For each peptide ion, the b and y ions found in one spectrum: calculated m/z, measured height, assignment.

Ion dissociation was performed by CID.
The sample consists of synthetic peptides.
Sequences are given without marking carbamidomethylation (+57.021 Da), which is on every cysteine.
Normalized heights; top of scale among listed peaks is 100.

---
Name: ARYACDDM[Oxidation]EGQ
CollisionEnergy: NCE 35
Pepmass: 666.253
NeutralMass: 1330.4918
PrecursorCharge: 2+
peaks:
  204.098: 10  # y(2)+
  228.146: 4  # b(2)+
  333.140: 7  # y(3)+
  369.155: 2  # b(6)++
  391.209: 14  # b(3)+
  426.669: 4  # b(7)++
  462.246: 92  # b(4)+
  480.176: 9  # y(4)+
  564.708: 29  # b(9)++
  593.219: 100  # b(10)++
  595.203: 34  # y(5)+
  622.277: 79  # b(5)+
  630.735: 7  # y(10)++
  710.230: 21  # y(6)+
  737.304: 52  # b(6)+
  852.331: 56  # b(7)+
  870.260: 69  # y(7)+
  941.298: 27  # y(8)+
  999.366: 54  # b(8)+
  1104.361: 40  # y(9)+
  1128.408: 58  # b(9)+
  1185.430: 81  # b(10)+

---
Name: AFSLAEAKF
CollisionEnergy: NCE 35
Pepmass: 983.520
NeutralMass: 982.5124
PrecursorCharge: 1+
peaks:
  294.181: 4  # y(2)+
  306.145: 4  # b(3)+
  365.218: 17  # y(3)+
  419.229: 12  # b(4)+
  490.266: 23  # b(5)+
  494.261: 15  # y(4)+
  565.298: 21  # y(5)+
  619.309: 50  # b(6)+
  678.382: 11  # y(6)+
  690.346: 100  # b(7)+
  765.414: 32  # y(7)+
  818.441: 39  # b(8)+
  912.483: 3  # y(8)+

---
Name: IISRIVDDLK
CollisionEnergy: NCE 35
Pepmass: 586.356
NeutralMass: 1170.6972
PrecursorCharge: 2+
peaks:
  227.175: 7  # b(2)+
  260.197: 46  # y(2)+
  341.734: 2  # b(6)++
  375.224: 23  # y(3)+
  429.756: 2  # y(7)++
  470.309: 6  # b(4)+
  473.272: 11  # y(8)++
  490.251: 9  # y(4)+
  513.303: 3  # b(9)++
  529.814: 9  # y(9)++
  682.461: 6  # b(6)+
  702.403: 2  # y(6)+
  797.488: 46  # b(7)+
  912.515: 100  # b(8)+
  945.536: 3  # y(8)+
  1025.599: 18  # b(9)+

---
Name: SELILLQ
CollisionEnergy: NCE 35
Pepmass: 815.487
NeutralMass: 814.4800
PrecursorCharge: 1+
peaks:
  260.160: 2  # y(2)+
  330.166: 7  # b(3)+
  373.245: 8  # y(3)+
  443.250: 18  # b(4)+
  486.329: 4  # y(4)+
  556.334: 50  # b(5)+
  599.413: 8  # y(5)+
  669.418: 100  # b(6)+

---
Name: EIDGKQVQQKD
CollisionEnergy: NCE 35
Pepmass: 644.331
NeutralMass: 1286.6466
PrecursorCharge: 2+
peaks:
  243.134: 5  # b(2)+
  262.140: 15  # y(2)+
  373.196: 15  # y(6)++
  385.706: 35  # b(7)++
  390.198: 20  # y(3)+
  437.243: 5  # y(7)++
  465.754: 100  # y(8)++
  513.764: 15  # b(9)++
  518.257: 25  # y(4)+
  523.267: 60  # y(9)++
  543.277: 10  # b(5)+
  577.812: 90  # b(10)++
  579.809: 35  # y(10)++
  617.325: 80  # y(5)+
  671.336: 10  # b(6)+
  745.384: 30  # y(6)+
  770.404: 20  # b(7)+
  898.463: 25  # b(8)+
  930.500: 40  # y(8)+
  1026.521: 30  # b(9)+
  1045.527: 40  # y(9)+

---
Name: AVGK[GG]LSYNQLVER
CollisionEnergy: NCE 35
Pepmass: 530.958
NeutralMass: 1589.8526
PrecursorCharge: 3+
peaks:
  171.113: 6  # b(2)+
  175.119: 1  # y(1)+
  304.162: 4  # y(2)+
  379.711: 2  # y(6)++
  403.230: 18  # y(3)+
  417.229: 1  # b(7)++
  461.243: 4  # y(7)++
  470.272: 4  # b(4)+
  474.251: 3  # b(8)++
  504.759: 10  # y(8)++
  516.314: 12  # y(4)+
  538.280: 1  # b(9)++
  561.301: 11  # y(9)++
  583.356: 5  # b(5)+
  594.822: 8  # b(10)++
  644.373: 7  # y(5)+
  670.388: 2  # b(6)+
  682.370: 3  # y(10)++
  708.878: 1  # b(12)++
  710.881: 100  # y(11)++
  758.416: 2  # y(6)+
  760.415: 2  # y(12)++
  833.452: 2  # b(7)+

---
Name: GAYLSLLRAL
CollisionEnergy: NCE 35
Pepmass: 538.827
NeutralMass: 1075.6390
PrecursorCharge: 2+
peaks:
  203.139: 40  # y(2)+
  292.129: 17  # b(3)+
  293.208: 2  # y(5)++
  359.240: 60  # y(3)+
  405.213: 23  # b(4)+
  437.761: 57  # b(8)++
  472.324: 65  # y(4)+
  473.279: 100  # b(9)++
  474.797: 21  # y(8)++
  492.245: 22  # b(5)+
  510.316: 6  # y(9)++
  585.408: 30  # y(5)+
  605.329: 30  # b(6)+
  672.440: 47  # y(6)+
  718.413: 48  # b(7)+
  785.524: 11  # y(7)+
  874.515: 90  # b(8)+
  945.552: 54  # b(9)+
  948.588: 2  # y(8)+

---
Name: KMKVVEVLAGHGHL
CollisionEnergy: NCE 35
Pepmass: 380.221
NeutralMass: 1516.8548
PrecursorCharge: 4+
peaks:
  132.102: 8  # y(1)+
  194.622: 3  # b(3)++
  232.124: 12  # y(4)++
  235.466: 6  # y(7)+++
  244.157: 1  # b(4)++
  260.143: 10  # b(2)+
  268.489: 4  # y(8)+++
  269.161: 2  # y(2)+
  272.167: 3  # b(7)+++
  293.691: 6  # b(5)++
  296.154: 13  # y(6)++
  311.503: 2  # y(9)+++
  326.182: 13  # y(3)+
  333.540: 2  # b(9)+++
  344.526: 10  # y(10)+++
  352.696: 22  # y(7)++
  358.212: 9  # b(6)++
  388.238: 2  # b(3)+
  398.234: 4  # b(11)+++
  402.230: 20  # y(8)++
  407.746: 4  # b(7)++
  417.241: 3  # b(12)+++
  420.247: 9  # y(12)+++
  463.241: 39  # y(4)+
  464.288: 100  # b(8)++
  466.751: 22  # y(9)++
  487.306: 4  # b(4)+
  499.807: 3  # b(9)++
  516.285: 15  # y(10)++
  520.263: 12  # y(5)+
  528.318: 1  # b(10)++
  565.819: 8  # y(11)++
  586.375: 1  # b(5)+
  591.300: 12  # y(6)+
  596.847: 1  # b(11)++
  625.358: 2  # b(12)++
  629.867: 6  # y(12)++
  704.384: 5  # y(7)+

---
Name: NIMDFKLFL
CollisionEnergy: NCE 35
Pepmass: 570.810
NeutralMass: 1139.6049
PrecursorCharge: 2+
peaks:
  228.134: 24  # b(2)+
  260.678: 1  # y(4)++
  279.170: 6  # y(2)+
  359.175: 8  # b(3)+
  392.254: 1  # y(3)+
  457.246: 3  # y(7)++
  474.202: 4  # b(4)+
  505.262: 11  # b(8)++
  513.788: 3  # y(8)++
  520.349: 4  # y(4)+
  621.270: 4  # b(5)+
  667.418: 8  # y(5)+
  749.365: 2  # b(6)+
  782.445: 26  # y(6)+
  862.449: 12  # b(7)+
  913.485: 100  # y(7)+
  1009.518: 15  # b(8)+

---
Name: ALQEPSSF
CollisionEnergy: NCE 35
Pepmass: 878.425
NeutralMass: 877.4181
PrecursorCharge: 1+
peaks:
  253.118: 2  # y(2)+
  313.187: 2  # b(3)+
  340.150: 2  # y(3)+
  437.203: 100  # y(4)+
  442.230: 14  # b(4)+
  539.282: 2  # b(5)+
  566.246: 14  # y(5)+
  626.314: 6  # b(6)+
  694.304: 16  # y(6)+
  713.346: 44  # b(7)+

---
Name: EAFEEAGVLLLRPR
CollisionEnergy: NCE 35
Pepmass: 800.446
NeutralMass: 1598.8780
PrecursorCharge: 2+
peaks:
  272.172: 17  # y(2)+
  428.273: 8  # y(3)+
  462.311: 17  # y(8)++
  477.198: 8  # b(4)+
  497.830: 75  # y(9)++
  541.357: 12  # y(4)+
  562.351: 58  # y(10)++
  626.872: 8  # y(11)++
  654.441: 17  # y(5)+
  700.406: 21  # y(12)++
  734.299: 8  # b(7)+
  735.925: 100  # y(13)++
  767.525: 25  # y(6)+
  833.368: 8  # b(8)+
  866.593: 8  # y(7)+
  923.615: 17  # y(8)+
  946.452: 4  # b(9)+
  994.652: 12  # y(9)+
  1123.695: 4  # y(10)+
  1328.721: 25  # b(12)+
  1425.774: 4  # b(13)+

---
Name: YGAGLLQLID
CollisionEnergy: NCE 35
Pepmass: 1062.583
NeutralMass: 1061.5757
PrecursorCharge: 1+
peaks:
  462.235: 3  # b(5)+
  488.271: 4  # y(4)+
  575.319: 10  # b(6)+
  601.356: 4  # y(5)+
  703.377: 20  # b(7)+
  714.440: 2  # y(6)+
  771.461: 14  # y(7)+
  816.461: 66  # b(8)+
  842.498: 2  # y(8)+
  929.545: 100  # b(9)+